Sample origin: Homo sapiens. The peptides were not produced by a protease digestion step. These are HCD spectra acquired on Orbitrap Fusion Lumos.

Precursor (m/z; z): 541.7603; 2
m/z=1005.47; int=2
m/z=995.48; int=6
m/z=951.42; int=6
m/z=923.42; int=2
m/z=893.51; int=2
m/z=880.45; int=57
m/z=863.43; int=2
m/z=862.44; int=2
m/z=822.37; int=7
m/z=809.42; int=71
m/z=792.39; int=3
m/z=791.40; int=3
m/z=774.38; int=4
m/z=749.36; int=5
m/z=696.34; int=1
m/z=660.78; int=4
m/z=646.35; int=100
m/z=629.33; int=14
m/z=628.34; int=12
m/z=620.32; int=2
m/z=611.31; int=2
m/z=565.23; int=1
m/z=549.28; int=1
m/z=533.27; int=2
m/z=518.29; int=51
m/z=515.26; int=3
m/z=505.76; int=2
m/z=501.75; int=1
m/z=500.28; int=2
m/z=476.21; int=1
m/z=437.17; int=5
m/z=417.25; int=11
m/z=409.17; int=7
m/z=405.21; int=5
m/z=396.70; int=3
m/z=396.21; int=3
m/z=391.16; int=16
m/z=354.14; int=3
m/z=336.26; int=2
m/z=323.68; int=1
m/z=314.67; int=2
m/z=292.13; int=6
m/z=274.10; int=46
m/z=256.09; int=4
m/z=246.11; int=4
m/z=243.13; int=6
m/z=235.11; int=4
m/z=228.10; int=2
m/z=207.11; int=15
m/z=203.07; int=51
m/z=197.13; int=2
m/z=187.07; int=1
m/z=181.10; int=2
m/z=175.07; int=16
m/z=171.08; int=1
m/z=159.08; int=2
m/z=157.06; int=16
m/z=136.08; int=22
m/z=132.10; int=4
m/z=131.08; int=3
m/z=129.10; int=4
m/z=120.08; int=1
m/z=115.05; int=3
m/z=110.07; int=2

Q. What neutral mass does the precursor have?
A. Using (m/z − 1.00728) × 2, the mass is 1081.506 Da.

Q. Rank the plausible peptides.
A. SDAYQTREI
Confidence: confident, 99%

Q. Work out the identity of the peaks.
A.
| m/z | ion |
|---|---|
| 132.10 | y1 |
| 136.08 | imm(Y) |
| 159.08 | int. DA-CO |
| 175.07 | a2 |
| 187.07 | int. DA |
| 203.07 | b2 |
| 207.11 | int. AY-CO |
| 235.11 | int. AY |
| 243.13 | y2-H2O |
| 246.11 | a3 |
| 256.09 | b3-H2O |
| 274.10 | b3 |
| 292.13 | int. YQ |
| 314.67 | y5-H2O^2 |
| 323.68 | y5^2 |
| 396.21 | y6-H2O^2 |
| 396.70 | y6-NH3^2 |
| 405.21 | y6^2 |
| 409.17 | a4 |
| 417.25 | y3 |
| 437.17 | b4 |
| 476.21 | b8^2 |
| 500.28 | y4-H2O |
| 515.26 | int. QTRE |
| 518.29 | y4 |
| 549.28 | int. YQTR |
| 565.23 | b5 |
| 628.34 | y5-H2O |
| 629.33 | y5-NH3 |
| 646.35 | y5 |
| 791.40 | y6-H2O |
| 792.39 | y6-NH3 |
| 809.42 | y6 |
| 822.37 | b7 |
| 862.44 | y7-H2O |
| 863.43 | y7-NH3 |
| 880.45 | y7 |
| 923.42 | a8 |
| 951.42 | b8 |
| 995.48 | y8 |

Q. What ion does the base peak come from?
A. The peak at m/z 646.35 belongs to y5, i.e. the last 5 residues (QTREI), charge 1+.

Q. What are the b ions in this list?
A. b2, b3, b4, b5, b7 and b8.

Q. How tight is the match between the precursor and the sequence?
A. Calc. m/z 541.7593, error +1.9 ppm.

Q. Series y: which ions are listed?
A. y1, y3, y4, y5, y6, y7 and y8.